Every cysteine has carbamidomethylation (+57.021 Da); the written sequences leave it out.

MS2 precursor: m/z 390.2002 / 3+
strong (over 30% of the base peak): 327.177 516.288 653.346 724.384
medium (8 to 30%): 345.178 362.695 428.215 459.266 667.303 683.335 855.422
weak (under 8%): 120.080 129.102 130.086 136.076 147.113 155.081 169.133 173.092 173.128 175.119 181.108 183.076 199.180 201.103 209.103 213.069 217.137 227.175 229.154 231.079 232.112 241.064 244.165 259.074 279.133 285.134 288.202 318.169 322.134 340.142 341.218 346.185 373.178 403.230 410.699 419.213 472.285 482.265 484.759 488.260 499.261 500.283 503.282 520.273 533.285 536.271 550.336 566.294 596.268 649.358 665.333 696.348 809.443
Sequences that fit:
- EALMAHGLGNR [very high, 99%]
Monoisotopic mass: 1167.5819 Da
Precursor error: -2.7 ppm
Share of listed intensity explained: 62%
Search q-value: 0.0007
Taxon: Homo sapiens
Precursor neutral mass: 1167.579 Da
Order not shown by the fragments: G9-N10
Peaks accounted for: 173.092: a2; 175.119: y1; 181.108: int. AH-CO; 183.076: b2-H2O; 209.103: int. AH; 327.177: y6²⁺; 340.142: int. MAH; 346.185: y3; 362.695: y7²⁺; 428.215: y8²⁺; 459.266: y4; 484.759: y9²⁺; 499.261: y5-NH3; 516.288: y5; 520.273: y10²⁺; 653.346: y6; 724.384: y7; 855.422: y8

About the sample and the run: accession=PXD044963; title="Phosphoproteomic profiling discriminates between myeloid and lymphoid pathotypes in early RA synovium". Source species: Homo sapiens. Recorded for this sample: material: synovial tissue biopsy; clinical group: rheumatoid arthritis, lymphoid pathotype; treatment: none (treatment-naive); extract: total proteome. The proteins underwent trypsin digestion. Spectra from Q Exactive.